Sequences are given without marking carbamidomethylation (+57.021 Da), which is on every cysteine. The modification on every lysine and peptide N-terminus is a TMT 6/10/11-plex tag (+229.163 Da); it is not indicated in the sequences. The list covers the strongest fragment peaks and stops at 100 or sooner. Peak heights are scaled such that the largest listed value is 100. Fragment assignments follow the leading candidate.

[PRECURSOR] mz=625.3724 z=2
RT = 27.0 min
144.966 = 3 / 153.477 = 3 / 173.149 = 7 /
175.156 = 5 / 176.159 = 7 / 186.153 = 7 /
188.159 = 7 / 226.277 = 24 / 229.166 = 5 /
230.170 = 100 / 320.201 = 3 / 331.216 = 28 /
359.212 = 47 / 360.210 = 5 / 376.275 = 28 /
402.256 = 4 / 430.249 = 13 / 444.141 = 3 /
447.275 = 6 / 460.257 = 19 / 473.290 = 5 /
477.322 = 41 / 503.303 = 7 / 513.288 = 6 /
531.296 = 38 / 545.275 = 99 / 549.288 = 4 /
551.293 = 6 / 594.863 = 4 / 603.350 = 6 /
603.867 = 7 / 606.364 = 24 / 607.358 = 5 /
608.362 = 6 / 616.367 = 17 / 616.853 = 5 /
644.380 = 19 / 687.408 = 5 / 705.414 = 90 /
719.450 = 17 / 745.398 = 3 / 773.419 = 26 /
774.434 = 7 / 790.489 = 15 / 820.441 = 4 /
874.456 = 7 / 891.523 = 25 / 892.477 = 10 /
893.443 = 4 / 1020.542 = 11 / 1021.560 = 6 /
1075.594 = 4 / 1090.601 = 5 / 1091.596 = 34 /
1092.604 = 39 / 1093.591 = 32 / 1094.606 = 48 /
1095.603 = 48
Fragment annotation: {"376.275": "y1", "477.322": "y2", "606.364": "y3", "719.450": "y4", "790.489": "y5", "891.523": "y6", "359.212": "b1", "460.257": "b2", "531.296": "b3", "644.380": "b4", "773.419": "b5", "513.288": "b3-H2O", "331.216": "a1", "503.303": "a3", "616.367": "precursor-H2O^2", "616.853": "precursor-NH3^2", "230.170": "cleaved tag"}
Top hit: ETAIETK
Confidence: 99%
Mods: only the fixed ones; Formula: C49[13C]8H98N10[15N]2O18; Theoretical neutral mass: 1248.7331 Da; Share of listed intensity explained: 43%; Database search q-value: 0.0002; Protein: Beta/gamma crystallin domain-containing protein 1 (CRYBG1, Q9Y4K1); Species: Homo sapiens; Observed mass: 1248.730 Da; Residues whose order the peaks leave open: none

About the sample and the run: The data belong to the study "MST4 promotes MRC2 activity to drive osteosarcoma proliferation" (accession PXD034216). The sample was prepared from Homo sapiens. Sample details: strain: SaOS-2; material: osteosarcoma cells; tmt mix: MST4 overexpression and empty vector control, three replicates each. Proteolysis: trypsin. Instrument: Orbitrap Fusion, HCD.